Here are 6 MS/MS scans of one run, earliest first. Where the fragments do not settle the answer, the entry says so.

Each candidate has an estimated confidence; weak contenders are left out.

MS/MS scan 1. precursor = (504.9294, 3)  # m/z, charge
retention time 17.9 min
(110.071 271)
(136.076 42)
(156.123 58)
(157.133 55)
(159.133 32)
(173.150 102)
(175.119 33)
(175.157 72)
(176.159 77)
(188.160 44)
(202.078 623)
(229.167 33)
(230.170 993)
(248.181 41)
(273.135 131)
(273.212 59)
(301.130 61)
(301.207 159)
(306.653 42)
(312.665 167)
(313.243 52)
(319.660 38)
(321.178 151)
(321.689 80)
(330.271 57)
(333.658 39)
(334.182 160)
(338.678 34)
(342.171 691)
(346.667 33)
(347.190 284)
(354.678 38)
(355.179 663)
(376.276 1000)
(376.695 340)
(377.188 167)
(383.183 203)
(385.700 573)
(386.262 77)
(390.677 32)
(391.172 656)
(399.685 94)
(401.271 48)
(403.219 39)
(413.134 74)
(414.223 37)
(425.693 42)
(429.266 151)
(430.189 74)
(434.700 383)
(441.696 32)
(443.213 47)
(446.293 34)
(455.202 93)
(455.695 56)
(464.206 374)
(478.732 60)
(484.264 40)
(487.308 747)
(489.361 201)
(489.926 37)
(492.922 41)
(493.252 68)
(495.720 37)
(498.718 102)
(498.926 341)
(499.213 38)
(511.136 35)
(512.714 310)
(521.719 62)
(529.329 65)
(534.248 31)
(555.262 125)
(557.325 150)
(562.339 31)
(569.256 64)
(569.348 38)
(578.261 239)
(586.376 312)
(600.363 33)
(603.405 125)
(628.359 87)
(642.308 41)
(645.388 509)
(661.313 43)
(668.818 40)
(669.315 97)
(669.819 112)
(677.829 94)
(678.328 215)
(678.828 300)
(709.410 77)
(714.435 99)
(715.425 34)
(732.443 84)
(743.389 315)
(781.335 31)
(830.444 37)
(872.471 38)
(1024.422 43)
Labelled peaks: {"y1": 376.276, "y2": 489.361, "y3": 603.405, "y4": 732.443, "y5(2+)": 443.213, "y6(2+)": 478.732, "b1": 301.207, "b2": 429.266, "b3": 557.325, "b4": 628.359, "b5": 781.335, "b7": 1024.422, "y3-17": 586.376, "y4-18": 714.435, "y4-17": 715.425, "y5-17(2+)": 434.700, "y7-17(2+)": 534.248, "a1": 273.212, "a2": 401.271, "a3": 529.329, "a4": 600.363, "parent-18(3+)": 498.926, "tag ion": 230.170}
Potential peptides: {"(+229.16)-AQQADENLK(+229.16) plus a calcium ion in place of two protons (+37.947 Da), site not determined": "90%"}

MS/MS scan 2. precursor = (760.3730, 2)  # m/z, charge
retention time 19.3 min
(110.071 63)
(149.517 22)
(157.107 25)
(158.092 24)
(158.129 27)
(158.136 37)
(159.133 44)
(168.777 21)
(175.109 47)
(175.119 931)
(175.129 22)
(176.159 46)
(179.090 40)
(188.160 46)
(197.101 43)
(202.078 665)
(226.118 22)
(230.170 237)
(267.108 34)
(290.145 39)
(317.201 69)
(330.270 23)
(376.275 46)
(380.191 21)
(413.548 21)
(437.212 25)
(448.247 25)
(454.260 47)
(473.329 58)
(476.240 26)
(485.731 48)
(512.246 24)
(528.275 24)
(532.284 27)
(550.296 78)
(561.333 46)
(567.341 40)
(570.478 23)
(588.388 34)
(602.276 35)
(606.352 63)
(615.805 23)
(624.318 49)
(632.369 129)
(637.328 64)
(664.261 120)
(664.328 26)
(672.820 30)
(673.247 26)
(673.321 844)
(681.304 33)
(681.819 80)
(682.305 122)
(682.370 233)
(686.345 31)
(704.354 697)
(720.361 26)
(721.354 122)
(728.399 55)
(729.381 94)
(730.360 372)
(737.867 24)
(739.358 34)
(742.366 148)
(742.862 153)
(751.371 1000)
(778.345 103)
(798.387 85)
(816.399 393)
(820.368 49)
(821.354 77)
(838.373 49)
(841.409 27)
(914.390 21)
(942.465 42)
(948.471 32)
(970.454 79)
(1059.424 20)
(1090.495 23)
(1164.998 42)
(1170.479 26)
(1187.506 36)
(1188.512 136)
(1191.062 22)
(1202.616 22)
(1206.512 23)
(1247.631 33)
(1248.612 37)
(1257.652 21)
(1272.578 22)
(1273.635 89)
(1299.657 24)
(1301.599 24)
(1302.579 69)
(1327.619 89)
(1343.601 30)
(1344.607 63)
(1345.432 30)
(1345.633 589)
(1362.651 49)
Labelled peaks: {"y1": 175.119, "y2": 290.145, "y3": 437.212, "y4": 550.296, "y6": 816.399, "y9(2+)": 602.276, "b1": 317.201, "b2": 454.260, "b3": 567.341, "b4": 704.354, "b5": 841.409, "b6": 970.454, "b6(2+)": 485.731, "b8(2+)": 615.805, "b9": 1345.633, "b9(2+)": 673.321, "y1-18": 157.107, "y1-17": 158.092, "y4-18": 532.284, "y6-18": 798.387, "b4-18": 686.345, "b9-18": 1327.619, "a6": 942.465, "parent-18(2+)": 751.371, "int. HE": 267.108, "int. HEI": 380.191, "imm. H": 110.071, "tag ion": 230.170}
Potential peptides: {"(+229.16)-SHIDHEIFDR, carrying a sodium ion in place of a proton (+21.982 Da) at an undetermined site": "90%"}

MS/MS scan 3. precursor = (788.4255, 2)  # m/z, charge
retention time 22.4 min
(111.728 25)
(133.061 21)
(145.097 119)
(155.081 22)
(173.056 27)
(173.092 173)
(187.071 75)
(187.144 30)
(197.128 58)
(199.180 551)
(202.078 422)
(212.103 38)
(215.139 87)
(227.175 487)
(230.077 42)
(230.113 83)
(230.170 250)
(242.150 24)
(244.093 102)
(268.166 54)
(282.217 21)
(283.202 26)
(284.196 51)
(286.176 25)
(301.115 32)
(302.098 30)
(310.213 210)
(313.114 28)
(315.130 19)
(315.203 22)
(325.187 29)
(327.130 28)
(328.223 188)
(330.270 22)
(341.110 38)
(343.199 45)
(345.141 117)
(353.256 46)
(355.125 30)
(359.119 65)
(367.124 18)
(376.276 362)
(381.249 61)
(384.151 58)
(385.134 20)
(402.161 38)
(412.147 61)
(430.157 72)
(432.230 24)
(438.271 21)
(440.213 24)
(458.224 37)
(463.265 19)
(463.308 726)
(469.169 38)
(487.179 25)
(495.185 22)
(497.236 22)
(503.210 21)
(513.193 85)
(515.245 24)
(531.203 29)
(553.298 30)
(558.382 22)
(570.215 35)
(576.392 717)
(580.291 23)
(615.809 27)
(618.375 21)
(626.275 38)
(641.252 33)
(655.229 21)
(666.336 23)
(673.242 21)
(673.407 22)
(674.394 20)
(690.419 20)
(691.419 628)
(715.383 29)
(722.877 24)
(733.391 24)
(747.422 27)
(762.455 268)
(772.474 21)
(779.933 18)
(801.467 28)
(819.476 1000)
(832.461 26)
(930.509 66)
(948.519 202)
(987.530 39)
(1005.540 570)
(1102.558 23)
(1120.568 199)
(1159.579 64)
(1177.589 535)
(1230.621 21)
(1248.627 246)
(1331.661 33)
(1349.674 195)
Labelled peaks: {"y1": 376.276, "y2": 463.308, "y3": 576.392, "y4": 691.419, "y5": 762.455, "y6": 819.476, "y7": 948.519, "y8": 1005.540, "y9": 1120.568, "y10": 1177.589, "y11": 1248.627, "y12": 1349.674, "b2": 227.175, "b3": 328.223, "y3-18": 558.382, "y4-18": 673.407, "y4-17": 674.394, "y6-18": 801.467, "y7-18": 930.509, "y8-18": 987.530, "y9-18": 1102.558, "y10-18": 1159.579, "y10-18(2+)": 580.291, "y11-18": 1230.621, "y11-18(2+)": 615.809, "y12-18": 1331.661, "y12-18(2+)": 666.336, "y13-18(2+)": 722.877, "b3-18": 310.213, "b4-18": 381.249, "b5-18": 438.271, "b6-18": 553.298, "a2": 199.180, "int. TA-28": 145.097, "int. TA-18": 155.081, "int. GD": 173.056, "int. TA": 173.092, "int. GE": 187.071, "int. LT-28": 187.144, "int. LT-18": 197.128, "int. TAG-18": 212.103, "int. LT": 215.139, "int. GDG": 230.077, "int. TAG": 230.113, "int. AGD": 244.093, "int. LTA-18": 268.166, "int. LTA": 286.176, "int. AGDG": 301.115, "int. DGE": 302.098, "int. GEGA": 315.130, "int. LTAG": 343.199, "int. TAGD": 345.141, "int. GDGE": 359.119, "tag ion": 230.170}
Potential peptides: {"ILTAGDGEGADLSK(+229.16)": "99%"}

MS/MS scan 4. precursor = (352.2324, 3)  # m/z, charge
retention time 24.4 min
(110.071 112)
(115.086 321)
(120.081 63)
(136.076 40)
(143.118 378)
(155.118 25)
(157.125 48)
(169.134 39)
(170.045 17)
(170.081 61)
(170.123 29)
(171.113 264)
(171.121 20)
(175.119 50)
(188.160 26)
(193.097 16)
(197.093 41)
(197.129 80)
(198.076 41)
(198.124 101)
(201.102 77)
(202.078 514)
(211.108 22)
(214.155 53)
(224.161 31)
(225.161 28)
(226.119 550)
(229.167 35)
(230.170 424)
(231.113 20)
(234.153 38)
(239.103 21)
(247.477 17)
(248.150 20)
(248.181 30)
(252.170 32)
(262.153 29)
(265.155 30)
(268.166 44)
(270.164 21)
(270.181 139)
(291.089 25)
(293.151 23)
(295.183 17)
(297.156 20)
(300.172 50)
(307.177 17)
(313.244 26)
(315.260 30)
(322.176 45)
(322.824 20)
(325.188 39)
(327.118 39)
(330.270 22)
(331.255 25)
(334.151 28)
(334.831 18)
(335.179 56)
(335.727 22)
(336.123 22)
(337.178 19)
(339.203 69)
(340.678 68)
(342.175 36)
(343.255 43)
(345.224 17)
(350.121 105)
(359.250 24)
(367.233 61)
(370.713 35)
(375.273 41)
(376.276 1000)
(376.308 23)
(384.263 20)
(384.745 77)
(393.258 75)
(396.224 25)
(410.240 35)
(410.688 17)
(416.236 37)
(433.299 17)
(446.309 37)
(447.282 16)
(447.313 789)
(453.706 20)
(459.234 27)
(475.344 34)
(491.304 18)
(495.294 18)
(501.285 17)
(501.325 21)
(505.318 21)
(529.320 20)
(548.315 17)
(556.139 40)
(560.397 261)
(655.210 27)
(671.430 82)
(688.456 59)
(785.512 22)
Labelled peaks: {"y1": 376.276, "y2": 447.313, "y2(2+)": 224.161, "y3": 560.397, "y4": 688.456, "y5": 785.512, "y5(2+)": 393.258, "b2": 171.113, "b3": 270.181, "b4": 367.233, "b5": 495.294, "y1-17": 359.250, "y4-17": 671.430, "y5-17(2+)": 384.745, "b3-18": 252.170, "a2": 143.118, "int. VP-28": 169.134, "int. VP": 197.129, "int. PQ-28": 198.124, "int. PQ": 226.119, "int. VPQ": 325.188, "int. PQL": 339.203, "int. PQLA": 410.240, "tag ion": 230.170}
Potential peptides: {"AVVPQLAK(+229.16)": "99%"}

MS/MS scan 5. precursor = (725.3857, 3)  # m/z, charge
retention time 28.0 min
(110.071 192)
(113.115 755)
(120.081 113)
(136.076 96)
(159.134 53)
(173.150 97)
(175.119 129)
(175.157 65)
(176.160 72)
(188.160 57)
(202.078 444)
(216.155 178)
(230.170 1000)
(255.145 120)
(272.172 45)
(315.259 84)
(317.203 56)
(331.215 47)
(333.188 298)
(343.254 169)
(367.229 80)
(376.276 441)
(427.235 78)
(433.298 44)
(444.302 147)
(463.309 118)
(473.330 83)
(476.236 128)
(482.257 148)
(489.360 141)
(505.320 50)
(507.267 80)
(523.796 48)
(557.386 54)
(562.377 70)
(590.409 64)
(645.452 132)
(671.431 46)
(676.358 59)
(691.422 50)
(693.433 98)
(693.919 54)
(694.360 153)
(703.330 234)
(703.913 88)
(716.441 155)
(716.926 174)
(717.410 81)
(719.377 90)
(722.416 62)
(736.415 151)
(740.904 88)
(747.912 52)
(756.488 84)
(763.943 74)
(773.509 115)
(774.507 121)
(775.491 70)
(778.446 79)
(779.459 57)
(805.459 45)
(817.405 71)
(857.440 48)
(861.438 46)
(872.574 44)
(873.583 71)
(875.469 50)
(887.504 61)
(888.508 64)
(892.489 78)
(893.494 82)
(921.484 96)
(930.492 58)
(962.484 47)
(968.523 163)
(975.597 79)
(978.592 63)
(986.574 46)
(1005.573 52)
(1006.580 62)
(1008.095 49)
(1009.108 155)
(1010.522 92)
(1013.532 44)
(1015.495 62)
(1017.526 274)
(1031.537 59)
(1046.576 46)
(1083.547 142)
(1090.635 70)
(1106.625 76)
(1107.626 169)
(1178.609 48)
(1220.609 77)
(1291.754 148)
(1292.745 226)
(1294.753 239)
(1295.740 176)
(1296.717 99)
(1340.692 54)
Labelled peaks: {"y1": 175.119, "y3": 333.188, "y8": 1046.576, "y8(2+)": 523.796, "y12(2+)": 740.904, "b1": 331.215, "b4": 694.360, "b5": 857.440, "b7": 1015.495, "b13(2+)": 921.484, "b4-18": 676.358, "parent-18(3+)": 719.377, "imm. F": 120.081, "imm. Y": 136.076, "tag ion": 230.170}
Potential peptides: {"(+229.16)-TTFDYGTIK(+229.16)P(+15.99)GADGTR": "35%"}

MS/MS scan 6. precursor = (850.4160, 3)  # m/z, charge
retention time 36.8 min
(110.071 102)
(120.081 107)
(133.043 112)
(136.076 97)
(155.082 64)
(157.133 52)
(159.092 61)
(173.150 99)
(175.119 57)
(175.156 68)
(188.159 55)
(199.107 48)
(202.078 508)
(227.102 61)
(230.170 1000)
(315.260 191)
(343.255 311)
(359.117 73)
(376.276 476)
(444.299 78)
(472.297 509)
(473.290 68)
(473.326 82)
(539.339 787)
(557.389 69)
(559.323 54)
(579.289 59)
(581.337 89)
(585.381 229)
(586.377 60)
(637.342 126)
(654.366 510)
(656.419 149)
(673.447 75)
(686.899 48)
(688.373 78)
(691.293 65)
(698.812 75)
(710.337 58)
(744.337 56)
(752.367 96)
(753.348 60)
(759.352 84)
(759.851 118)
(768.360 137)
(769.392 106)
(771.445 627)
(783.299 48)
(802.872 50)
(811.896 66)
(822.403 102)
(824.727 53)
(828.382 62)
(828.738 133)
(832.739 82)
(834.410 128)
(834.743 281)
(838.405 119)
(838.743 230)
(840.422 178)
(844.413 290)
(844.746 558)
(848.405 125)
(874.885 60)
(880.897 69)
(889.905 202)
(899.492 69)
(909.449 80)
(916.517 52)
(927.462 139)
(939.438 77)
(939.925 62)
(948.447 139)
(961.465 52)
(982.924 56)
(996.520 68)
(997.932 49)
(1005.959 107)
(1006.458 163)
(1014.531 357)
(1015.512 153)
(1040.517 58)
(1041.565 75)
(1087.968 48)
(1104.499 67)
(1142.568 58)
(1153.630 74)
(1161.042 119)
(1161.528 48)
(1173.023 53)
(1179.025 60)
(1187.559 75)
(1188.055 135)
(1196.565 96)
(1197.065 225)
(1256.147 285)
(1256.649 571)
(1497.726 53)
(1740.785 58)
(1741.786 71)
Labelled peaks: {"y1": 376.276, "y2": 539.339, "y3": 654.366, "y4": 769.392, "y5": 840.422, "y6": 927.462, "y8": 1153.630, "y11(2+)": 768.360, "y14(2+)": 889.905, "b1": 343.255, "b2": 472.297, "b3": 585.381, "b4": 656.419, "b5": 771.445, "b8": 1014.531, "y3-17": 637.342, "y4-17": 752.367, "y6-18": 909.449, "y11-18(2+)": 759.352, "y11-17(2+)": 759.851, "y14-18(2+)": 880.897, "b8-18": 996.520, "a1": 315.260, "a2": 444.299, "a3": 557.389, "parent-18(3+)": 844.413, "parent-17(3+)": 844.746, "int. DGAD": 359.117, "imm. Y": 136.076, "tag ion": 230.170}
Potential peptides: {"(+229.16)-LEIADGADQSELLSADDYK(+229.16) + a calcium ion in place of two protons (+37.947 Da) (site open)": "90%"}

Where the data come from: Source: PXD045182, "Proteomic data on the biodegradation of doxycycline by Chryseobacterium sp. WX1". Taxon: Chryseobacterium sp. P567. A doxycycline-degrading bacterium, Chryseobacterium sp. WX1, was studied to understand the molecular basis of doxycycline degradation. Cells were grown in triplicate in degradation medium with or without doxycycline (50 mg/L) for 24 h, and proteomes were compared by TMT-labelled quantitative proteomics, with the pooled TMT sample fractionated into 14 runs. Recorded for this sample: strain: WX1; material: cells; time: 24 h; medium: doxycycline degradation medium. Protease used: trypsin. Acquisition details: instrument Orbitrap Exploris 480, fragmentation HCD.